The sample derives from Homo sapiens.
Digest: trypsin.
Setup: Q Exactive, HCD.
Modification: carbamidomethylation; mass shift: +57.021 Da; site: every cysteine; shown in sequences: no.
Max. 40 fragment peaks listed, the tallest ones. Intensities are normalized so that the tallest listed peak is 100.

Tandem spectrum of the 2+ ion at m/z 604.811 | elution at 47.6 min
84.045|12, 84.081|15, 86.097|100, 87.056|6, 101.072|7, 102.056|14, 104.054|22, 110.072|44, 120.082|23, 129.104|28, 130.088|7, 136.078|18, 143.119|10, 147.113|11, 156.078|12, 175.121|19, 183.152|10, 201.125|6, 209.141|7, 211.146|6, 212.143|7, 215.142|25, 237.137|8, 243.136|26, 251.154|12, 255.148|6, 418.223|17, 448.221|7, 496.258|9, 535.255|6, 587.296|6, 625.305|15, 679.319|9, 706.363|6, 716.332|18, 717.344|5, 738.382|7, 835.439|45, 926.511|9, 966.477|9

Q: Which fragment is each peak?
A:
L/I immonium: 86.097
y7: 835.439
b2: 243.136
a2: 215.142
M immonium: 104.054
y1: 175.121
Y immonium: 136.078
y7^2+: 418.223
y5: 625.305
a1: 102.056
E-H2O immonium: 84.045
internal PL-CO: 183.152
y4: 496.258
y8: 966.477
y6: 738.382
internal PL: 211.146

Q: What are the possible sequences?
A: ELMPLESAYR
Estimated confidence: 99%

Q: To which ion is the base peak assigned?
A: You are looking at L/I immonium at m/z 86.097, which corresponds to the immonium ion of leucine or isoleucine.

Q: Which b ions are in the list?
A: b2.